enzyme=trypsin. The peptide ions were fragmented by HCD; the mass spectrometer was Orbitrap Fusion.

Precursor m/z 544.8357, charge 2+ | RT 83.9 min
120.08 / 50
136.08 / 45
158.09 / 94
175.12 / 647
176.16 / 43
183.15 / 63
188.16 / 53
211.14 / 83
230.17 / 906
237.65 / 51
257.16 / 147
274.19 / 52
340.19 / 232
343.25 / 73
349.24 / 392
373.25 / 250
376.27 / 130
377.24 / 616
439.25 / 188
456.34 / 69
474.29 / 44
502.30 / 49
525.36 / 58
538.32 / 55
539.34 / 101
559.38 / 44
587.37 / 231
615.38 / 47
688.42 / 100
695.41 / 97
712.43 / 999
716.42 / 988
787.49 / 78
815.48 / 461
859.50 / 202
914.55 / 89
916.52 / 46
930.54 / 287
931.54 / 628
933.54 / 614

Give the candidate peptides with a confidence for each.
[TMT6plex]-FPLEVVR (near certain)

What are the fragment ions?
712.43 y6
716.42 b4
230.17 intact tag
175.12 y1
377.24 b1
815.48 b5
349.24 a1
373.25 y3
340.19 internal PLE
587.37 b3
439.25 internal PLEV
257.16 y2-NH3
688.42 a4
695.41 y6-NH3
158.09 y1-NH3
914.55 b6
211.14 internal PL
787.49 a5
183.15 internal PL-CO
538.32 internal PLEVV
274.19 y2
120.08 imm F
502.30 y4
615.38 y5
474.29 b2
559.38 a3

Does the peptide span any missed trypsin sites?
None.

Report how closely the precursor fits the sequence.
Computed m/z 544.8369, giving -2.2 ppm error.